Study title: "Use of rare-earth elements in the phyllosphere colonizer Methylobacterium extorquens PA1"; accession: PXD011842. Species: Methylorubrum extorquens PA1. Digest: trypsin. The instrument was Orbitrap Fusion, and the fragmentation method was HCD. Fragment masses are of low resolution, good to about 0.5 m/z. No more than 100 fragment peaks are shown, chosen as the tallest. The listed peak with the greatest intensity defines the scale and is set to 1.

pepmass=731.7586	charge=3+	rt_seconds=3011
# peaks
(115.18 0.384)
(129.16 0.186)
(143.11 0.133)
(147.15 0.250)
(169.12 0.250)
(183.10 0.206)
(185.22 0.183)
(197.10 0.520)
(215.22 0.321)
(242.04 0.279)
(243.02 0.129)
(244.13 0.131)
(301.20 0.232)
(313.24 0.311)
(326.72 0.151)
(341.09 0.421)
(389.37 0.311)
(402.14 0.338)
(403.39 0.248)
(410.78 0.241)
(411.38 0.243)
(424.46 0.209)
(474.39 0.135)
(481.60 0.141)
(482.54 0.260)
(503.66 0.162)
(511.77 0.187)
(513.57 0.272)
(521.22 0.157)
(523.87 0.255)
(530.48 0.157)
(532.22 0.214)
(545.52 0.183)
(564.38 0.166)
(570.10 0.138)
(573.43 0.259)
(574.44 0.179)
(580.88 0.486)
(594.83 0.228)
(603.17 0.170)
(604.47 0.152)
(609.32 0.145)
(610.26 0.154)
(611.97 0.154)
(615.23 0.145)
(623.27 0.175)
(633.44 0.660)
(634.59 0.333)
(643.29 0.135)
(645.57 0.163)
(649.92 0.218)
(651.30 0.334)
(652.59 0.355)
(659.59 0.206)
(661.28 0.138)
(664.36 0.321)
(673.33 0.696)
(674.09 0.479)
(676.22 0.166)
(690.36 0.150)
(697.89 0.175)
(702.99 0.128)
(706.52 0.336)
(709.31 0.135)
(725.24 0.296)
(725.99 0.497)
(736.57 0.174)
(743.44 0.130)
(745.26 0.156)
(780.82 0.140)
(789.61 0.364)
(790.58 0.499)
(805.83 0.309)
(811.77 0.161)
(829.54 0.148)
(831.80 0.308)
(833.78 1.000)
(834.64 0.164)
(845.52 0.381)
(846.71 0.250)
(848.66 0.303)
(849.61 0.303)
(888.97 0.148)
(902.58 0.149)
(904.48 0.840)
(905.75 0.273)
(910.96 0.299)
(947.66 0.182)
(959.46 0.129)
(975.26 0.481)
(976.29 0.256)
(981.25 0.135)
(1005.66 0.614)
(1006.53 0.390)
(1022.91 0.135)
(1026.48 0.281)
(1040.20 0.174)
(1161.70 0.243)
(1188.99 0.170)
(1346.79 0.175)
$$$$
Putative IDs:
- [+43.0058]-VGKKPVPVPSGVTATVTGQTVK, 70%
Precursor neutral mass: 2192.254 Da
Fragment assignments:
mz,ion
115.18,a1
129.16,y1-H2O
143.11,b1
147.15,y1
532.22,y5
545.52,b11++
594.83,b12++
633.44,y6
634.59,y6 isotope
645.57,b13++
652.59,b6
673.33,y14++
725.99,precursor-H2O+++
831.80,b17++
833.78,y8
834.64,y8 isotope
848.66,b8
904.48,y9
1005.66,y10
1006.53,y10 isotope
1026.48,y21++
1161.70,y12
1188.99,b12